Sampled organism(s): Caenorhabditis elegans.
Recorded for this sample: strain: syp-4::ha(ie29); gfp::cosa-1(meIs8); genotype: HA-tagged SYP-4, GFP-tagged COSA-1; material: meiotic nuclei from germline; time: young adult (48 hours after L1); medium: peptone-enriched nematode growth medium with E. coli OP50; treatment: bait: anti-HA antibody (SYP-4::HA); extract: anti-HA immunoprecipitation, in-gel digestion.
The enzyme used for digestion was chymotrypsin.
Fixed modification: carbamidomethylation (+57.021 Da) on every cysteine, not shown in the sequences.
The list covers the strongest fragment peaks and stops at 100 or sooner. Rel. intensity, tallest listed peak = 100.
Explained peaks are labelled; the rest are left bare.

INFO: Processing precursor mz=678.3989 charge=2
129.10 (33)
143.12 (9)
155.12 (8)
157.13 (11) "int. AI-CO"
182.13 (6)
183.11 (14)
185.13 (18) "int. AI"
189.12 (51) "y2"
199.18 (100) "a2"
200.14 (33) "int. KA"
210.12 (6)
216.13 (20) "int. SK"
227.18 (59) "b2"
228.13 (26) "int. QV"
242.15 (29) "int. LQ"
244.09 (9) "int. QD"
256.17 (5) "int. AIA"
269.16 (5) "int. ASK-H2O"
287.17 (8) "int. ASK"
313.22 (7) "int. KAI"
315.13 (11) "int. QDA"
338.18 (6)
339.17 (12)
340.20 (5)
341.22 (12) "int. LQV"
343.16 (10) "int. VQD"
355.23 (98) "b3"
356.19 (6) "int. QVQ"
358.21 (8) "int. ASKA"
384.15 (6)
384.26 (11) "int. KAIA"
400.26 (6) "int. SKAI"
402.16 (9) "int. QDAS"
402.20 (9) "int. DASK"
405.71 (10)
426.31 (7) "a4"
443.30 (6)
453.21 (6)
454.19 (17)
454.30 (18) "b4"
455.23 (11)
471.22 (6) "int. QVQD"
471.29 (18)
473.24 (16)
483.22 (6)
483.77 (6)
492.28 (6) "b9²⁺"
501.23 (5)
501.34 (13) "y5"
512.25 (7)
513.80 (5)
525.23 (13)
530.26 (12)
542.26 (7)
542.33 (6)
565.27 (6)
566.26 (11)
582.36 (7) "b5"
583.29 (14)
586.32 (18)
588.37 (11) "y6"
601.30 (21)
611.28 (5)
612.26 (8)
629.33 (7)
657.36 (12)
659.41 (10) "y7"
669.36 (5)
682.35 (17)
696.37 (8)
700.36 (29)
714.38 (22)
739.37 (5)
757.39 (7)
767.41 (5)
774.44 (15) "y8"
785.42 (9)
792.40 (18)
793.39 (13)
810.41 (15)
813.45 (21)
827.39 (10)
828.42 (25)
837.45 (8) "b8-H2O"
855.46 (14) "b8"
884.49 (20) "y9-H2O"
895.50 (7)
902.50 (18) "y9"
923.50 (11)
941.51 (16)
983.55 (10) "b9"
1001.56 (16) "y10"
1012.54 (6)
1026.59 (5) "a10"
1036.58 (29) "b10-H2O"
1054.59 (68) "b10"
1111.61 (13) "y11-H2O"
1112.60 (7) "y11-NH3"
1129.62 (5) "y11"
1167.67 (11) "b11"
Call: LLQVQDASKAIAV - 99%
Share of listed intensity explained: 59%; Backbone bonds with an ion: 10 of 12; Specificity: one end was not made by the enzyme